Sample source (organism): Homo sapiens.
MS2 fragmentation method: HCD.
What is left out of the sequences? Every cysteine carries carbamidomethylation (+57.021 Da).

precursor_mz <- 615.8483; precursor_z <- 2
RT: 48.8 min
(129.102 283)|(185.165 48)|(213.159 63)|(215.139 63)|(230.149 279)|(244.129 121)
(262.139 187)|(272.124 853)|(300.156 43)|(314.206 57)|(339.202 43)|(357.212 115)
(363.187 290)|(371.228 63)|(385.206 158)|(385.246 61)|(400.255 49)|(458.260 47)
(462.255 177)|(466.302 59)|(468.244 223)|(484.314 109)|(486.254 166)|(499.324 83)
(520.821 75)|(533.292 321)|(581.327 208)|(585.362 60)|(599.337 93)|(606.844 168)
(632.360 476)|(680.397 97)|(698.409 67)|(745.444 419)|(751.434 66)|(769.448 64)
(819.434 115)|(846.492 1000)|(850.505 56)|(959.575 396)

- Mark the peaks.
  {"262.139": "y2 +KD", "363.187": "y3 +T", "462.255": "y4 +V", "533.292": "y5 +A", "632.360": "y6 +V", "745.444": "y7 +I", "846.492": "y8 +T", "959.575": "y9 +L", "272.124": "b3 +GDV", "385.206": "b4 +L", "486.254": "b5 +T", "599.337": "b6 +I", "698.409": "b7 +V", "769.448": "b8 +A", "520.821": "y10-H2O++", "468.244": "b5-H2O", "581.327": "b6-H2O", "680.397": "b7-H2O", "751.434": "b8-H2O", "850.505": "b9-H2O", "244.129": "a3", "357.212": "a4", "458.260": "a5", "606.844": "parent-H2O++", "185.165": "int VL-CO", "213.159": "int VL", "215.139": "int LT", "230.149": "int TK", "314.206": "int VLT", "371.228": "int VAVT", "385.246": "int TIVA", "400.255": "int AVTK"}

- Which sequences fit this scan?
  GDVLTIVAVTKD - 99%

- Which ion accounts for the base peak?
  m/z 846.492 is labelled y8, which refers to the last 8 residues (TIVAVTKD), charge 1+.

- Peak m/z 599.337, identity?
  At m/z 599.337: b6, corresponding to the first 6 residues (GDVLTI), charge 1+.

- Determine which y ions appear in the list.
  y2, y3, y4, y5, y6, y7, y8 and y9.